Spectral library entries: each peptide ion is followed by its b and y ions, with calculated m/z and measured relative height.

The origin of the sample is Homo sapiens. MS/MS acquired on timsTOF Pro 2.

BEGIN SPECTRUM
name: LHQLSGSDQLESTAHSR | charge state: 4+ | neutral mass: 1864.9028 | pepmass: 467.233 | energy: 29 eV
251.150|999(b2)  286.151|550(y5++)  329.667|522(y6++)  362.193|474(b7++)  379.209|355(b3)  394.188|714(y7++)
399.210|298(y3)  419.706|434(b8++)  450.730|957(y8++)  470.247|383(y4)  483.736|407(b9++)  492.293|264(b4)
514.760|538(y9++)  571.295|653(y5)  579.325|446(b5)  636.346|398(b6)  644.300|495(y12++)  648.315|355(b12++)
658.327|331(y6)  723.378|471(b7)  734.357|164(b14++)  787.369|361(y7)  838.405|128(b8)  900.453|140(y8)
966.464|182(b9)  1028.512|601(y9)
END SPECTRUM

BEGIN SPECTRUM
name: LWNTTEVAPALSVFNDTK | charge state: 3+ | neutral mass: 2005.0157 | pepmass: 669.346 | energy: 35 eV
248.160|792(y2)  300.171|548(b2)  414.214|494(b3)  477.230|421(y4)  515.261|261(b4)  546.290|699(y10++)
624.299|565(y5)  723.367|999(y6)  745.352|588(b6)  810.399|328(y7)  844.420|491(b7)  915.457|301(b8)
923.483|311(y8)  994.520|80(y9)  1083.547|361(b10)  1091.573|304(y10)  1162.610|247(y11)
END SPECTRUM

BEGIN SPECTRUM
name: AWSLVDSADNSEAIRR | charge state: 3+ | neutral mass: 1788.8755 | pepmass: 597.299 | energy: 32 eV
258.124|436(b2)  331.220|341(y2)  345.156|559(b3)  480.746|405(y8++)  559.781|619(y10++)  617.295|542(y11++)
666.829|693(y12++)  723.371|281(y13++)  731.416|299(y6)  766.887|999(y14++)  960.486|183(y8)  1118.555|250(y10)
1233.582|411(y11)
END SPECTRUM

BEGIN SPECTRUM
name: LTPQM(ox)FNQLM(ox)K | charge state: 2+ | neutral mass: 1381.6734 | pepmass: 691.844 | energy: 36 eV
215.139|614(b2)  294.148|763(y2)  407.232|659(y3)  649.334|999(y5)  734.354|435(b6)  796.402|427(y6)
943.438|365(y7)  1071.496|506(y8)  1168.549|158(y9)
END SPECTRUM

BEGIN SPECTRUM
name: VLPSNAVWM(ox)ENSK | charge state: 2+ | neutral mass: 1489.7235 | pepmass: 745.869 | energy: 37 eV
213.160|735(b2)  477.230|648(y4)  582.325|424(b6)  624.266|999(y5)  681.393|46(b7)  810.345|725(y6)
909.413|739(y7)  1014.508|251(b9)  1278.578|255(y11)
END SPECTRUM

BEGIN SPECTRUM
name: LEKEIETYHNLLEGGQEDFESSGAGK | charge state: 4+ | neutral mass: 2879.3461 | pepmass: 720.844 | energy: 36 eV
275.171|255(y3)  332.193|446(y4)  371.229|276(b3)  391.688|315(y8++)  419.225|430(y5)  500.271|204(b4)
506.257|999(y6)  613.356|473(b5)  629.309|356(b10++)  635.299|707(y7)  685.851|266(b11++)  742.393|234(b12++)
742.398|262(b6)  782.368|760(y8)  806.914|250(b13++)  812.378|351(y16++)  835.425|469(b14++)  843.446|154(b7)
863.936|223(b15++)  897.395|342(y9)  927.965|648(b16++)  992.487|147(b17++)  1006.509|299(b8)  1026.438|349(y10)
1050.000|214(b18++)  1154.496|135(y11)  1257.611|122(b10)
END SPECTRUM

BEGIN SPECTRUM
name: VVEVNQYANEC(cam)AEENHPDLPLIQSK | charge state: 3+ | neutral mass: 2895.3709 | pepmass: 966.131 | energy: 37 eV
328.187|565(b3)  427.255|427(b4)  541.298|161(b5)  669.357|434(b6)  760.391|965(y13++)  798.508|318(y7)
832.420|565(b7)  875.925|389(y15++)  903.457|389(b8)  940.446|82(y16++)  997.468|558(y17++)  1032.986|999(y18++)
1114.518|722(y19++)  1178.547|699(y20++)  1261.690|258(y11)
END SPECTRUM

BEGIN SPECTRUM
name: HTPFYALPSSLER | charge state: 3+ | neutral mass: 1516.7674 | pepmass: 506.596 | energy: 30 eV
239.114|523(b2)  417.246|389(y3)  483.235|344(b4)  504.278|607(y4)  591.310|554(y5)  640.338|339(y11++)
646.298|258(b5)  672.335|619(b12++)  688.362|999(y6)  717.336|535(b6)  801.446|386(y7)  830.420|439(b7)
872.484|300(y8)
END SPECTRUM

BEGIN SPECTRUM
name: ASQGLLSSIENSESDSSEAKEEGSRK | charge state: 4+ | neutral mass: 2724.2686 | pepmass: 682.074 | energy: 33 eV
344.156|345(b4)  353.180|493(y6++)  447.267|264(y4)  457.241|801(b5)  560.783|363(y10++)  570.325|639(b6)
576.310|483(y5)  661.813|372(y12++)  705.329|609(y13++)  705.353|279(y6)  744.389|516(b8)  769.850|466(y14++)
813.366|560(y15++)  857.473|143(b9)  870.388|999(y16++)  934.909|340(y17++)  991.451|264(y18++)  1034.967|372(y19++)
1120.559|513(y10)  1207.591|291(y11)  1322.618|205(y12)
END SPECTRUM

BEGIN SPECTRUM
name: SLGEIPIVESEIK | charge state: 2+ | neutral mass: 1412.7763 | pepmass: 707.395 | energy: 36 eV
258.145|495(b3)  387.187|281(b4)  476.271|193(y4)  500.271|309(b5)  597.324|226(b6)  605.314|297(y5)
704.383|258(y6)  817.467|272(y7)  914.519|999(y8)  938.519|325(b9)  1027.603|180(y9)  1154.594|212(b11)
1213.667|239(y11)
END SPECTRUM

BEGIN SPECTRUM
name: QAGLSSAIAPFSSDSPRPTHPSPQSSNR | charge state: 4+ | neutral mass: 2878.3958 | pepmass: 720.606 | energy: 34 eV
200.103|531(b2)  257.124|682(b3)  370.208|428(b4)  436.715|878(y8++)  457.241|324(b5)  544.273|560(b6)
591.284|420(y5)  615.310|446(b7)  688.337|999(y6)  728.394|310(b8)  730.871|269(y13++)  774.387|527(y14++)
775.369|369(y7)  799.431|409(b9)  831.901|531(y15++)  872.422|313(y8)  875.417|516(y16++)  918.933|494(y17++)
992.467|332(y18++)  1004.498|214(b20++)  1040.993|708(y19++)  1043.552|420(b11)  1076.512|376(y20++)  1168.573|339(y22++)
1332.643|199(b14)
END SPECTRUM

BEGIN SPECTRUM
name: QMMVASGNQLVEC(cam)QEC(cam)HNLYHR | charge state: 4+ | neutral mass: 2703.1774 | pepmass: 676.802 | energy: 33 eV
312.178|343(y2)  391.147|614(b3)  420.217|603(y6++)  475.241|226(y3)  490.215|70(b4)  500.233|333(y7++)
561.252|289(b5)  702.368|406(y5)  705.306|26(b7)  708.798|458(y10++)  773.320|401(y11++)  819.349|182(b8)
822.854|999(y12++)  879.396|245(y13++)  947.407|159(b9)  999.458|187(y7)  1000.447|245(y15++)  1060.491|75(b10)
END SPECTRUM

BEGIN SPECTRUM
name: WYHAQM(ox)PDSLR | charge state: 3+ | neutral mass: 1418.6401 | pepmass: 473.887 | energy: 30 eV
279.627|191(b4++)  294.161|331(y5++)  375.235|200(y3)  417.174|250(b6++)  465.700|52(b7++)  467.227|184(y8++)
487.209|111(b3)  490.262|244(y4)  535.756|222(y9++)  558.246|399(b4)  587.315|999(y5)  617.288|317(y10++)
686.305|229(b5)  734.350|172(y6)  833.340|109(b6)
END SPECTRUM

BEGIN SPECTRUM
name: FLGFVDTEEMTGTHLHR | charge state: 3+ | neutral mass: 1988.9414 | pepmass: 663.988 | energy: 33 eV
261.160|348(b2)  312.178|528(y2)  318.181|420(b3)  425.262|379(y3)  465.250|295(b4)  476.743|500(y8++)
541.264|346(y9++)  562.321|261(y4)  564.318|210(b5)  605.785|284(y10++)  656.309|382(y11++)  713.823|412(y12++)
720.390|474(y6)  763.357|500(y13++)  780.393|266(b7)  821.438|515(y7)  836.891|361(y14++)  865.402|999(y15++)
921.944|202(y16++)  952.478|333(y8)  1038.478|233(b9)  1081.521|225(y9)  1210.563|254(y10)  1311.611|154(y11)
1426.638|271(y12)
END SPECTRUM